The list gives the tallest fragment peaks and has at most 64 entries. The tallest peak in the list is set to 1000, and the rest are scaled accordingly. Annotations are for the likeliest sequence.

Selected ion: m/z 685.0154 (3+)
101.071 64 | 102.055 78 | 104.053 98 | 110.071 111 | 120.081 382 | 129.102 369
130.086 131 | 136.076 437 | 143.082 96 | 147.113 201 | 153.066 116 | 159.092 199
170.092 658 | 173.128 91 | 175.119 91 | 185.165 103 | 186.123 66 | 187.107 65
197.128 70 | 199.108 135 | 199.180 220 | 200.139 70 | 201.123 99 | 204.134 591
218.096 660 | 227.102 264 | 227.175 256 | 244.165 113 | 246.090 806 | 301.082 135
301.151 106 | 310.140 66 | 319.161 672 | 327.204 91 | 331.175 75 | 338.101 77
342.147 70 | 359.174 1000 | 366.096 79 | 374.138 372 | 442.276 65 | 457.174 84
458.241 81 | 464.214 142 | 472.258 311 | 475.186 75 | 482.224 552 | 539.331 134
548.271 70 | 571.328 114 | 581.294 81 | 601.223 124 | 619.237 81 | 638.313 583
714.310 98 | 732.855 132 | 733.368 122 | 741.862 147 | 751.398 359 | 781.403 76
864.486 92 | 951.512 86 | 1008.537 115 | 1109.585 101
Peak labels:
102.055 → Imm-E
104.053 → Imm-M
129.102 → y1-H2O
130.086 → y1-NH3
136.076 → Imm-Y
147.113 → y1
173.128 → SI-CO internal
186.123 → y2-H2O
187.107 → y2-NH3
197.128 → VP internal
199.108 → PE-CO internal
199.180 → II-CO internal
201.123 → SI internal
204.134 → y2
218.096 → a2
227.102 → PE internal
227.175 → II internal
246.090 → b2
301.151 → y3-H2O
319.161 → y3
331.175 → a3
342.147 → b3-NH3
359.174 → b3
374.138 → PEM[+15.9949] internal
464.214 → y4-H2O
472.258 → b4
475.186 → PEM[+15.9949]T internal
482.224 → y4
571.328 → b5
581.294 → y5
619.237 → PEM[+15.9949]TGS internal
638.313 → y6
732.855 → y14-H2O^2
741.862 → y14^2
751.398 → y7
864.486 → y8
951.512 → y9
1008.537 → y10
1109.585 → y11
Top hit: NMIIVPEM[+15.9949]TGSIIGVYN[+0.9840]GK
Assignment confidence: 95%
Modified residues: oxidation on M8 and deamidation on N17
Matched intensity: 75%
Bonds covered: 15 of 18
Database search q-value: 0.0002
Organism: Drosophila melanogaster

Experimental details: Organism: Drosophila melanogaster. Proteins were cut into peptides with trypsin. The spectra come from Q Exactive, and fragmentation was by HCD.